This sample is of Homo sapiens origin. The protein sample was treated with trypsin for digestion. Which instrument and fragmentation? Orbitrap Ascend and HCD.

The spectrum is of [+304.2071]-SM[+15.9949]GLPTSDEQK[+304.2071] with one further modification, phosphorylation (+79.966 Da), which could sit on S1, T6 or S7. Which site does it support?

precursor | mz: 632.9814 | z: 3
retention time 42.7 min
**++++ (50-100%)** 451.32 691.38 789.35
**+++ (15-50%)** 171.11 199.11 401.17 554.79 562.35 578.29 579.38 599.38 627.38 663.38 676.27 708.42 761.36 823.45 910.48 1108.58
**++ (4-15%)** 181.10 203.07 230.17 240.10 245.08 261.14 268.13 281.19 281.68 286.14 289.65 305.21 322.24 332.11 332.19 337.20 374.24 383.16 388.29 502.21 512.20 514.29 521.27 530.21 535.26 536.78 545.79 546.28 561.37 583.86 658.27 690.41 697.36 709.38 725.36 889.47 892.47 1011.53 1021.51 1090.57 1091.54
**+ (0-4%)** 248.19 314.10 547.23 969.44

Looking at y7^2 at 554.79, b3 at 676.27 and b4 at 789.35, the match is with S1, not with T6. The fragment evidence, y7^2 at 554.79, b4 at 789.35 and y5 at 910.48, agrees with S1 but not with S7. Result: site S1, [+304.2071]-S[+79.9663]M[+15.9949]GLPTSDEQK[+304.2071].

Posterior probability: 99%
Fragment matches: 451.32: y1 | 579.38: y2 | 708.42: y3 | 823.45: y4 | 910.48: y5 | 1011.53: y6 | 1108.58: y7 | 554.79: y7^2 | 676.27: b3 | 789.35: b4 | 561.37: y2-18 | 562.35: y2-17 | 281.68: y2-17^2 | 690.41: y3-18 | 892.47: y5-18 | 1090.57: y7-18 | 545.79: y7-18^2 | 546.28: y7-17^2 | 521.27: b2-98 | 578.29: b3-98 | 691.38: b4-98 | 725.36: b4-64 | 889.47: b6-98 | 969.44: b6-18 | 1091.54: b8-98 | 761.36: a4 | 171.11: GL internal | 181.10: PT-18 internal | 199.11: PT internal | 203.07: SD internal | 245.08: DE internal | 268.13: PTS-18 internal | 286.14: PTS internal | 314.10: SDE-18 internal | 332.11: SDE internal | 401.17: PTSD internal | 530.21: PTSDE internal | 658.27: PTSDEQ internal | 305.21: whole tag